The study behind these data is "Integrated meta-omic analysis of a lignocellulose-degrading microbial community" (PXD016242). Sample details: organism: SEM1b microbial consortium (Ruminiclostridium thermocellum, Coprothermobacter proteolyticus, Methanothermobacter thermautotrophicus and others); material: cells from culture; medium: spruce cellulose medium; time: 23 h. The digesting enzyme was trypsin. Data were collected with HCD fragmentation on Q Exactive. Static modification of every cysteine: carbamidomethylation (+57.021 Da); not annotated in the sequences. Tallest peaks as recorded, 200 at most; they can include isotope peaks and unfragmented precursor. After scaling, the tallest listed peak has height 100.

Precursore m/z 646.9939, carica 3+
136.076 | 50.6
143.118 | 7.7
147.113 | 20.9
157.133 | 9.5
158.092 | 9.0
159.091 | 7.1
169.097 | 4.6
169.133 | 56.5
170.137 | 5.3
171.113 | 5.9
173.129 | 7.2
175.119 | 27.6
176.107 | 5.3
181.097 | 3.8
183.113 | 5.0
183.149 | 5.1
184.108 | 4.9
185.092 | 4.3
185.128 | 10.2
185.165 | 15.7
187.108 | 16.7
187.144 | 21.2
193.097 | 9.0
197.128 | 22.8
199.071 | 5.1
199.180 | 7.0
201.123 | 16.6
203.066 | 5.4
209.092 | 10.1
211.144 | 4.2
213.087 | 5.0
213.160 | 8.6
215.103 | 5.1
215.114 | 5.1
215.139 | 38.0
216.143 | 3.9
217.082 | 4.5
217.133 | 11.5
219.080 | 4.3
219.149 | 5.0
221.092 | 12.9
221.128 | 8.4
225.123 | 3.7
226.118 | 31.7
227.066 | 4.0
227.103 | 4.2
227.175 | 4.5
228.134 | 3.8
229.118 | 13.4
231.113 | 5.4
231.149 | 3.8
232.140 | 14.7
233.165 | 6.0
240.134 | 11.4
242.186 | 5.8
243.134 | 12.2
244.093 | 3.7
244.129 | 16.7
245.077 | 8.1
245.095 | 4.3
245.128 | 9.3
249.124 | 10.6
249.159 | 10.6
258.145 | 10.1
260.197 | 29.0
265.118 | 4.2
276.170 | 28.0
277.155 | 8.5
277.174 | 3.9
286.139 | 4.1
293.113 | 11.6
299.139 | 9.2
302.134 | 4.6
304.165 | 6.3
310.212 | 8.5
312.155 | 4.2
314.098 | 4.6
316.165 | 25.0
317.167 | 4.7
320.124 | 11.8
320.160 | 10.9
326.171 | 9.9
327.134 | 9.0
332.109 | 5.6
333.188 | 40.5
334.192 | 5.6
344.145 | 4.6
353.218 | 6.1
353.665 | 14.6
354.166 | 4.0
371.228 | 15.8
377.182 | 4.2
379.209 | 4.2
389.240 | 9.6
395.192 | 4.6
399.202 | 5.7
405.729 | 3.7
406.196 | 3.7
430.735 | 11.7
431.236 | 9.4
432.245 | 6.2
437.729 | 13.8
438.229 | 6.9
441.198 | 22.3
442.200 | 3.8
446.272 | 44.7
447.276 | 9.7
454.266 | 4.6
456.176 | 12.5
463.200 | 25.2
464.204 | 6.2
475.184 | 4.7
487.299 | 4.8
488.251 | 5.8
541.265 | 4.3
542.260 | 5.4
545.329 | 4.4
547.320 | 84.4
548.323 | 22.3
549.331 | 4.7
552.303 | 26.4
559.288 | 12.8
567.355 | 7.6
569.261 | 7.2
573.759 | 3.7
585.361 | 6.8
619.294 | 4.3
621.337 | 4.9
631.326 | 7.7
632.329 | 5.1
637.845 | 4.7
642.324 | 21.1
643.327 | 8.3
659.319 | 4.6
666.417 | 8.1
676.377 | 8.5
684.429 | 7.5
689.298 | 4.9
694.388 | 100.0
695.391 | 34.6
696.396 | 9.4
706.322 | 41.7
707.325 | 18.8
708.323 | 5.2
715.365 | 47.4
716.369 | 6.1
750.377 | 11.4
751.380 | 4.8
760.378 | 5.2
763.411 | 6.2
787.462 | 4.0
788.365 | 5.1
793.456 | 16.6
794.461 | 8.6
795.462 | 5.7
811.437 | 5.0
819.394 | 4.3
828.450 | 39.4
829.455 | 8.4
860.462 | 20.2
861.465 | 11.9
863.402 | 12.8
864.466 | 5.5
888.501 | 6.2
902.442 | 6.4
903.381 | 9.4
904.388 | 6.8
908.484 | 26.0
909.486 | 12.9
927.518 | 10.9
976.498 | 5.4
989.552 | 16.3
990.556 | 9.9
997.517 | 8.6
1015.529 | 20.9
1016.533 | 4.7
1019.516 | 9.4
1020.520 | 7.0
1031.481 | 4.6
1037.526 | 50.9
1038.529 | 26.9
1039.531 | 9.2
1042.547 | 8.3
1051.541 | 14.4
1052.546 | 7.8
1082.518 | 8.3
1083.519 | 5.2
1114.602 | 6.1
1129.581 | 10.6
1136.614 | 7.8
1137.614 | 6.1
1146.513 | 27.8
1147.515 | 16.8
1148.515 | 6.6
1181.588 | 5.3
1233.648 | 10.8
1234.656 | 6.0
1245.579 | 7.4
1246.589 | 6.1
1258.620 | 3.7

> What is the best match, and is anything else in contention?
DKPFAM[+15.9949]PVEDVFTITGR (very high, 99%)

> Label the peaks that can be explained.
694.388 → y6
547.320 → y5
1037.526 → y9
446.272 → y4
706.322 → b6
333.188 → y3
695.391 → y6 13C
226.118 → b2-H2O
1146.513 → b10
175.119 → y1
1038.529 → y9 13C
908.484 → y8
463.200 → int PFAM[+15.9949]
316.165 → y3-NH3
548.323 → y5 13C
441.198 → int PVED
642.324 → b6-CH4SO
707.325 → b6 13C
1147.515 → b10 13C
244.129 → b2
793.456 → y7
232.140 → y2
353.665 → b6^2
909.486 → y8 13C
559.288 → b5
1233.648 → y11
326.171 → int PVE
447.276 → y4 13C
696.396 → y6 13C2
1019.516 → y9-H2O
1039.531 → y9 13C2
158.092 → y1-NH3
794.461 → y7 13C
676.377 → y6-H2O
643.327 → b6-CH4SO 13C
1082.518 → b10-CH4SO
1245.579 → b11
1020.520 → y9-H2O 13C
1148.515 → b10 13C2
902.442 → b8
464.204 → int PFAM[+15.9949] 13C
1246.589 → b11 13C
1234.656 → y11 13C
488.251 → b4
795.462 → y7 13C2
334.192 → y3 13C
542.260 → b5-NH3
1181.588 → b11-CH4SO
1083.519 → b10-CH4SO 13C
708.323 → b6 13C2
215.114 → y2-NH3
689.298 → b6-NH3
317.167 → y3-NH3 13C
1031.481 → b9
659.319 → int PFAM[+15.9949]PV
344.145 → int VED
227.103 → b2-NH3
354.166 → b6^2 13C
442.200 → int PVED 13C
573.759 → b10^2

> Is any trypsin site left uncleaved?
There are none.

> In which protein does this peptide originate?
Elongation factor Tu (tuf, A3DJ00, Acetivibrio thermocellus), residues 213 to 229.

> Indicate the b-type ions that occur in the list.
b2, b4, b5, b6, b8, b9, b10 and b11.